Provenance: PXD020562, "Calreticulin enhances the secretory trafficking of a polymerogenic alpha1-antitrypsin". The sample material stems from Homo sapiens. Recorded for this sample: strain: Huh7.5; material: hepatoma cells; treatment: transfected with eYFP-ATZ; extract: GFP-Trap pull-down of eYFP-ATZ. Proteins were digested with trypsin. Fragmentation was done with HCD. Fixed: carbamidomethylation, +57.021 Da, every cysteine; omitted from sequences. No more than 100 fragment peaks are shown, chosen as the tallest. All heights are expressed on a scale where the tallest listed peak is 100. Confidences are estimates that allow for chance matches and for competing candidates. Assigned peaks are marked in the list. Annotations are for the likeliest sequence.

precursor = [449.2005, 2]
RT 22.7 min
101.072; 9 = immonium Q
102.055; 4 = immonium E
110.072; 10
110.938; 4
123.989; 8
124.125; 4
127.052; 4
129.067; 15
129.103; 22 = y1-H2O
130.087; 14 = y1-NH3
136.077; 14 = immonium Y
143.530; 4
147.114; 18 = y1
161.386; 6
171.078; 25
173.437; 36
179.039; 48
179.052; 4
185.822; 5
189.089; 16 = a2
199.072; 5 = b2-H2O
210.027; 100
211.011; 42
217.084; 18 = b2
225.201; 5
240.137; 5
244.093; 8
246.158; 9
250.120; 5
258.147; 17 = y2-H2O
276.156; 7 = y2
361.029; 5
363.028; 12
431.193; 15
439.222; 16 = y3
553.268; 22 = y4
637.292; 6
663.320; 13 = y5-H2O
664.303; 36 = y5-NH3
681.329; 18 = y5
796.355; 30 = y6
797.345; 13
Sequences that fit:
1. TDQNYEK, 0.99
Modified residues: none; Elemental formula: C37H56N10O16; Cleavages seen: 6 of 6; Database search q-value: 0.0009; Protein: Leucine--tRNA ligase, cytoplasmic (LARS1, Q9P2J5); Protein positions: 808-814; Species: Homo sapiens; Order not fixed by the main ion series: none